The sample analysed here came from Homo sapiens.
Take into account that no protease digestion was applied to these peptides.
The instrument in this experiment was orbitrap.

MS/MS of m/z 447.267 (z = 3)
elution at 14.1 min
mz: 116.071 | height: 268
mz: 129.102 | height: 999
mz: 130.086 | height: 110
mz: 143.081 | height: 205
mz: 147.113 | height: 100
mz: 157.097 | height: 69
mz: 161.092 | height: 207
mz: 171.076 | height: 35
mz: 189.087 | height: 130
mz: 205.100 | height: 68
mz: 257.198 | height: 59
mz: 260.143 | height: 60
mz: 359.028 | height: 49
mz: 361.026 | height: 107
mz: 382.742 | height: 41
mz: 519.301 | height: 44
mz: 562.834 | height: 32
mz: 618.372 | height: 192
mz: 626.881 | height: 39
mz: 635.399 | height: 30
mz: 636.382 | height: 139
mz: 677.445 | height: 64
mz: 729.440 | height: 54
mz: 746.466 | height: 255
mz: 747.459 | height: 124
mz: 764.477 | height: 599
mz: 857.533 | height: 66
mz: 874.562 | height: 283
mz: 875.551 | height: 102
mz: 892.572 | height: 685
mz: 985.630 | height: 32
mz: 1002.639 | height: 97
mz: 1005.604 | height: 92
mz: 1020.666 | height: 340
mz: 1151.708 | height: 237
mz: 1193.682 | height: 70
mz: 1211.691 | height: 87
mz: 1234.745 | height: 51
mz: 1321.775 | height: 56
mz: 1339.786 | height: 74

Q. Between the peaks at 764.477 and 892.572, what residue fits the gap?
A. The gap amounts to 128.095; the matching residue is lysine (K) at residue mass 128.095.

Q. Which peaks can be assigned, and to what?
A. y1-H2O (129.10), y1-NH3 (130.09), y1 (147.11), a2 (161.09), b2-H2O (171.08), b2 (189.09), y2-H2O (257.20), internal-MK (260.14), y6 2+ (382.74), internal-KSFR (519.30), y10-NH3 2+ (618.37), y10 2+ (626.88), y5 (677.45), y6-H2O (746.47), y6 (764.48), y7-H2O (874.56), y7-NH3 (875.55), y7 (892.57), y8 (1020.67), y9 (1151.71), b10 (1193.68), y10-H2O (1234.75), parent (1339.79)

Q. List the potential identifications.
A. STMKKSFRVKK
Match probability: 99%

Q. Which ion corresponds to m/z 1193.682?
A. m/z 1193.682 is labelled b10, which refers to the first 10 residues (STMKKSFRVK), charge 1+.

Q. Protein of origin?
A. Heterochromatin protein 1-binding protein 3 (HP1BP3, Q5SSJ5), residues 543 to 553.